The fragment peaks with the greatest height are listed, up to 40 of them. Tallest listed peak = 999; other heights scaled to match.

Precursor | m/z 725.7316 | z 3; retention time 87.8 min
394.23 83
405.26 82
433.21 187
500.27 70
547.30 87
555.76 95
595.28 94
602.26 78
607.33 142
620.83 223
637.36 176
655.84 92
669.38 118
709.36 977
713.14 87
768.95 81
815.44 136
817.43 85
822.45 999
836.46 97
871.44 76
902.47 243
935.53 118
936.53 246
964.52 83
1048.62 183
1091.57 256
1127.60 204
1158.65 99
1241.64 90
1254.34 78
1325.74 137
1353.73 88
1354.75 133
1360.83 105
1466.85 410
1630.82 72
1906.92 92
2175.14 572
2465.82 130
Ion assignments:
m/z 433.21: y4+
m/z 500.27: b9++
m/z 595.28: internal PGQSPQ
m/z 620.83: b11++
m/z 637.36: y11++
m/z 669.38: b6-H2O+
m/z 709.36: y6+
m/z 815.44: b7+
m/z 822.45: y7+
m/z 902.47: b8+
m/z 935.53: y8+
m/z 1048.62: y9+
m/z 1127.60: b10+
m/z 1158.65: y10-H2O+
m/z 1353.73: b12+
m/z 1466.85: b13+
Proposed sequence: YLQKPGQSPQLLIYLGSNR - strong
Molecular formula: C99H159N27O28
Share of listed intensity explained: 58%
Bond coverage: 8 of 18
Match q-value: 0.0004
Neutral mass: 2174.173 Da
Cleavage: one end was not made by the enzyme
Residues whose order the peaks leave open: Y1-Q7, Y14-L15, G16-R19

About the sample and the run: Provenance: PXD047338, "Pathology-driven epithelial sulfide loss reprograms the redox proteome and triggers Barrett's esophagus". The specimen is from Homo sapiens. Sample details: material: esophageal biopsy. Protease used: trypsin. Mass spectrometer: timsTOF Pro 2.